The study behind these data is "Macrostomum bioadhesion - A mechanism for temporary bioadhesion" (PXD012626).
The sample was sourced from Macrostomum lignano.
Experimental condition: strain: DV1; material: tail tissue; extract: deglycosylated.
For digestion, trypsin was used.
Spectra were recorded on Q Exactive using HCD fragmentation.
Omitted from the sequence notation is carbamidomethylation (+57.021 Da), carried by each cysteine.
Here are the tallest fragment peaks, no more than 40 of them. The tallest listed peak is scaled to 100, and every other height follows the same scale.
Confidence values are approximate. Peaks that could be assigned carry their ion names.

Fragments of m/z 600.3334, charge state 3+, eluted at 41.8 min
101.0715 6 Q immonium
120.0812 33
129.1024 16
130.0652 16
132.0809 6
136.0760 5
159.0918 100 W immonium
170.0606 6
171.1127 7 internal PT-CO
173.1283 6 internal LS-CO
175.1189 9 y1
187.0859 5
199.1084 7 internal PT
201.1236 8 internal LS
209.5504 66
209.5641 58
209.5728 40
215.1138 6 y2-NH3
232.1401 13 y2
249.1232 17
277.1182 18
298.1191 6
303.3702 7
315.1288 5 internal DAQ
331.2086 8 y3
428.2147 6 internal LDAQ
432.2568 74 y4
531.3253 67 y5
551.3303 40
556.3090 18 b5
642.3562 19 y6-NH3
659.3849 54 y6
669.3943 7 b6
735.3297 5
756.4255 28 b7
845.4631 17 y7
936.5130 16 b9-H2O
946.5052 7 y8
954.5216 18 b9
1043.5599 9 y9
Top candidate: KLDAQLSPTWQVTVGR
Confidence: 99%
Modified residues: none | Calculated mass: 1797.9737 Da | Intensity explained: 60% | Backbone bonds with an ion: 11 of 15 | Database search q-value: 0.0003 | Measured neutral mass: 1797.978 Da | Residues the ladder does not order: K1-Q5